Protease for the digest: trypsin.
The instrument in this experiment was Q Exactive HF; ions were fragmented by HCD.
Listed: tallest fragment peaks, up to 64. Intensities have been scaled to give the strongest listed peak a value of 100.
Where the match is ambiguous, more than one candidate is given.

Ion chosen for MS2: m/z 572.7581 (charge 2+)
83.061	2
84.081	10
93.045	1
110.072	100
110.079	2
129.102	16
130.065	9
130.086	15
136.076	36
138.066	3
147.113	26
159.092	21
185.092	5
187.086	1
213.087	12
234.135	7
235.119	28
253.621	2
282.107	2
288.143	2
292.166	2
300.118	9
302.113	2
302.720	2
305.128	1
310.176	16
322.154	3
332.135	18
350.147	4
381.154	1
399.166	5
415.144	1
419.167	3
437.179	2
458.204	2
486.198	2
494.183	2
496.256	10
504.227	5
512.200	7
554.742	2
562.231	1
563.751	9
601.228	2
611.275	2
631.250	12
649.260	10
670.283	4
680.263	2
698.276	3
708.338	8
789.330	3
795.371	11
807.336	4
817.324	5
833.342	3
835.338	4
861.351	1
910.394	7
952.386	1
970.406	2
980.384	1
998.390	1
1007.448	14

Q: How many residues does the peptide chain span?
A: 9 residues.

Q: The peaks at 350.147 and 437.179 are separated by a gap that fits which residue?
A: The two peaks differ by 87.032; this matches serine (S), residue mass 87.032.

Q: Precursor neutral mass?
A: The expression (m/z − 1.00728) × 2 evaluates to 1143.502 Da.

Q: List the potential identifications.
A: HPDSPDWYK [confident]

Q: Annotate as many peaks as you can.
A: immonium K-NH3 = 84.08, immonium H = 110.07, y1-H2O = 129.10, y1-NH3 = 130.09, immonium Y = 136.08, y1 = 147.11, immonium W = 159.09, SP internal = 185.09, PD internal = 213.09, b2 = 235.12, PDS-H2O internal = 282.11, y2-H2O = 292.17, PDS internal = 300.12, DW internal = 302.11, y2 = 310.18, a3 = 322.15, b3-H2O = 332.14, b3 = 350.15, PDW internal = 399.17, DSPD internal = 415.14, b4-H2O = 419.17, b4 = 437.18, SPDW internal = 486.20, y3 = 496.26, y8 2+ = 504.23, PDSPD internal = 512.20, PDWY internal = 562.23, precursor-H2O 2+ = 563.75, y4 = 611.28, b6-H2O = 631.25, b6 = 649.26, PDSPDW internal = 698.28, y5 = 708.34, y6 = 795.37, b7-H2O = 817.32, b7 = 835.34, y7 = 910.39, a8 = 970.41, b8-H2O = 980.38, b8 = 998.39, y8 = 1007.45

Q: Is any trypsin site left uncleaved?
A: Count: 0.

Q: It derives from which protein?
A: Cytochrome oxidase c subunit VIb (cox-6b, Q9BL34, Caenorhabditis elegans), residues 28 to 36.

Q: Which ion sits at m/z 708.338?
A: The ion observed at m/z 708.338 is y5. It represents the last 5 residues (PDWYK), charge 1+.